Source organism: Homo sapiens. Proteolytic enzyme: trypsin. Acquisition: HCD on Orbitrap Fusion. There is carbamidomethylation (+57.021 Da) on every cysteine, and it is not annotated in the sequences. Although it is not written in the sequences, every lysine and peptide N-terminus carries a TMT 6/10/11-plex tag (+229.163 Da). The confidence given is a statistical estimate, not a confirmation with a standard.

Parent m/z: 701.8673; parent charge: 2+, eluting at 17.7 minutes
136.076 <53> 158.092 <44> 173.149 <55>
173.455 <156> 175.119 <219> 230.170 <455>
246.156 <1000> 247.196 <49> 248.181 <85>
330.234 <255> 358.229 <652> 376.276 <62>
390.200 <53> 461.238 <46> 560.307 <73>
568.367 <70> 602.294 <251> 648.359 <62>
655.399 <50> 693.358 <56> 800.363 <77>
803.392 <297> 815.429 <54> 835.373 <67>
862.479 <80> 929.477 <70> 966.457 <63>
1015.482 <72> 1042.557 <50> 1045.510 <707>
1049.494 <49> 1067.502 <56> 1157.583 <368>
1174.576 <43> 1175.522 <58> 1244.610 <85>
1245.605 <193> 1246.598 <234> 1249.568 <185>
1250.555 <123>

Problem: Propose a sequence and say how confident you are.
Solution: QPLSCGGLDAR
Posterior probability: 99%

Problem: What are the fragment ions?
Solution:
m/z 175.119: y1
m/z 246.156: y2
m/z 835.373: y8
m/z 1045.510: y10
m/z 358.229: b1
m/z 568.367: b3
m/z 655.399: b4
m/z 815.429: b5
m/z 929.477: b7
m/z 1042.557: b8
m/z 1157.583: b9
m/z 158.092: y1-NH3
m/z 330.234: a1
m/z 693.358: p-NH3(2+)
m/z 230.170: intact tag

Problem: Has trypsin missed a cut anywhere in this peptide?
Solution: Count: 0.

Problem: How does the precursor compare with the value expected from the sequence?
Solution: Error -2.6 ppm vs. calculated m/z 701.8691.

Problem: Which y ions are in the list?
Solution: y1, y2, y8 and y10.